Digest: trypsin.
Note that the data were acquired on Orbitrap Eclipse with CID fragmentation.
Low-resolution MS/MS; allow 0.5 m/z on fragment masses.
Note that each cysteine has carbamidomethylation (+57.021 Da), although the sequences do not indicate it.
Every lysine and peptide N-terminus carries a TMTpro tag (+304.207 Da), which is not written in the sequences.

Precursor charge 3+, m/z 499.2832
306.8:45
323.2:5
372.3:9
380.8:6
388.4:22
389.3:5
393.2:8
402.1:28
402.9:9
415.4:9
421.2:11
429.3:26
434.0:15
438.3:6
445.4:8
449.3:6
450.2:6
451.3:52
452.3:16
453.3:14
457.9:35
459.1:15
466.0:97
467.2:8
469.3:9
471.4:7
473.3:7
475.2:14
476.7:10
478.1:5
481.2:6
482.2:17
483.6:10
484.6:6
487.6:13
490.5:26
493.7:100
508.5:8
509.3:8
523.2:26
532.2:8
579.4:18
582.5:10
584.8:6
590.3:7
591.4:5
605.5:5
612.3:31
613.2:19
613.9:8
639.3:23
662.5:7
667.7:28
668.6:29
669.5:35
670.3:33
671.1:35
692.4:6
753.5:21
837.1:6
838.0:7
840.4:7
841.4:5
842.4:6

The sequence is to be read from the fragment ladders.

For the precursor at m/z 499.2832 in charge state 3+, the neutral mass is 1494.828 Da.

y ladder from the C-terminus, baseline water + proton = 19.018:
y1 451.3: +432.3 = K(+304.21)
y2 582.5: +131.2 = M
y3 639.3: +56.8 = G
y4 753.5: +114.2 = N
Remaining mass between the last y ion and MH+: 742.3 = a stretch that the mass alone does not identify

Here is the b series, read from the N-terminus and starting from a proton (1.007):
b2 475.2: +474.2 = a gap that may be A + V, or G + L/I, after taking off the terminal +304.21 (this step gives no order)
b3 612.3: +137.1 = H

Given the precursor mass, the b ion at 612.3 and the y ion at 753.5 break bonds that are 131.0 apart: M

That gives <gap 474.2>HMNGMK; these steps do not settle the rest.

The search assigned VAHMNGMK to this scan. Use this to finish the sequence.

474.2: (+304.21)-VA, 474.313 by calculation
Whole peptide: calculated 1494.830 Da, measured 1494.828.

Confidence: 98%
Peak annotations: 306.8 is b3++, 372.3 is b4++, 429.3 is b5++, 451.3 is y1, 452.3 is y1 isotope, 457.9 is b6++, 475.2 is b2, 523.2 is b7++, 582.5 is y2, 612.3 is b3, 639.3 is y3, 753.5 is y4